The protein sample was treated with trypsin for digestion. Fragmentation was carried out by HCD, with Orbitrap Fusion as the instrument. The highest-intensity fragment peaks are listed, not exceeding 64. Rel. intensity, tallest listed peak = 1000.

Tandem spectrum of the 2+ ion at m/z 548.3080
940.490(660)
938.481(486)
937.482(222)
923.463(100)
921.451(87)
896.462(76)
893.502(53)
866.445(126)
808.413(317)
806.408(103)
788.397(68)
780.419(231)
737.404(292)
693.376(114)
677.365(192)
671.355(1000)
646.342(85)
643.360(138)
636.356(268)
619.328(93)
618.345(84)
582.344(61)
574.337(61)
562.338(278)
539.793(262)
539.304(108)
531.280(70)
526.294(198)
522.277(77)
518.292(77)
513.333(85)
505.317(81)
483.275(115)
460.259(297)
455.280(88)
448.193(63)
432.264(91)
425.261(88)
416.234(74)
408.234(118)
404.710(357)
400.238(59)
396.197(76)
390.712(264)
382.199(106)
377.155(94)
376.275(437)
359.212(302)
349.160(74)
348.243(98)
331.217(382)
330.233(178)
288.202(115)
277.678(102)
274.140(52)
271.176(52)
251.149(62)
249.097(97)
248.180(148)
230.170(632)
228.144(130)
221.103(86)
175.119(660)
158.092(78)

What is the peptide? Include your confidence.
(tmt)-ETPNHLR (0.99)

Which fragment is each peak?
175.119 y1 | 288.202 y2 | 425.261 y3 | 539.304 y4 | 636.356 y5 | 737.404 y6 | 359.212 b1 | 460.259 b2 | 671.355 b4 | 808.413 b5 | 404.710 b5++ | 158.092 y1-NH3 | 271.176 y2-NH3 | 408.234 y3-NH3 | 522.277 y4-NH3 | 619.328 y5-NH3 | 396.197 b5-NH3++ | 331.217 a1 | 432.264 a2 | 643.360 a4 | 780.419 a5 | 539.793 precursor-NH3++ | 251.149 internal HL | 349.160 internal PNH | 230.170 whole tag

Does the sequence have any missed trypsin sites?
The peptide contains none.

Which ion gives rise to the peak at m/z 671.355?
m/z 671.355 is identified as b4, representing the first 4 residues (ETPN), charge 1+.

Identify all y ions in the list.
y1, y2, y3, y4, y5 and y6.